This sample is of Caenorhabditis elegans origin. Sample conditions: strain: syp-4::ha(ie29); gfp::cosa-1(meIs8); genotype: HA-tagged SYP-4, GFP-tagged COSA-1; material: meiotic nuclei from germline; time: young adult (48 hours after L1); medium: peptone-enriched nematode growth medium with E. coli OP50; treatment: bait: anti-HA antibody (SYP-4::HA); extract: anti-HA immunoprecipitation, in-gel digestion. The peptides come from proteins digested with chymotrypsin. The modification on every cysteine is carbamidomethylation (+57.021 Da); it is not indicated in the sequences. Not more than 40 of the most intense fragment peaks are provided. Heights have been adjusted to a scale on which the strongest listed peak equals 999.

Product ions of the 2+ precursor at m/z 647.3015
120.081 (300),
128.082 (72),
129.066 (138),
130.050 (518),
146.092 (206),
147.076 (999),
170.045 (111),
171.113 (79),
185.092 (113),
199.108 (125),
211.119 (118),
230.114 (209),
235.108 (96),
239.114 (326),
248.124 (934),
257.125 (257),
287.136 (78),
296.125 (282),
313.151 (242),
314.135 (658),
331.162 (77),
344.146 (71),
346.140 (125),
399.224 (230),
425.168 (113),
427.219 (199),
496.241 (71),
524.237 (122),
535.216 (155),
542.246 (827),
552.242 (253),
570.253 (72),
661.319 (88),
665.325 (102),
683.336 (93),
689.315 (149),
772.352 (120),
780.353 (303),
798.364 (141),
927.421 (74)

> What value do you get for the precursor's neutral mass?
1292.588 Da. Working: subtract the proton mass 1.00728 from the m/z, then multiply by 2.

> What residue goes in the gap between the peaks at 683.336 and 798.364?
The residue mass of aspartate (D) is 115.027, which matches the gap of 115.028.

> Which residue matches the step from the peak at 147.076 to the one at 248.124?
The residue matching the gap of 101.048 is threonine (T), residue mass 101.048.

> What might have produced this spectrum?
QQPTDIDFTTQ
Confidence: confident

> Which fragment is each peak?
147.076 y1
248.124 y2
496.241 y4
257.125 b2
570.253 b5
683.336 b6
798.364 b7
129.066 y1-H2O
130.050 y1-NH3
230.114 y2-H2O
331.162 y3-H2O
239.114 b2-H2O
552.242 b5-H2O
665.325 b6-H2O
780.353 b7-H2O
927.421 b8-H2O
171.113 internal PT-CO
199.108 internal PT
296.125 internal PTD-H2O
314.135 internal PTD
344.146 internal DID
427.219 internal PTDI
542.246 internal PTDID
689.315 internal PTDIDF
120.081 immonium F

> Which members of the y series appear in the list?
y1, y2 and y4.

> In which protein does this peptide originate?
Small ribosomal subunit protein uS2 (rps-0, P46769), residues 233 to 243.

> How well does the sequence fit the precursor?
We calculate m/z 647.3015, so the error is 0.0 ppm.

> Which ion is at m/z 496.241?
m/z 496.241 = y4; the last 4 residues (FTTQ), charge 1+.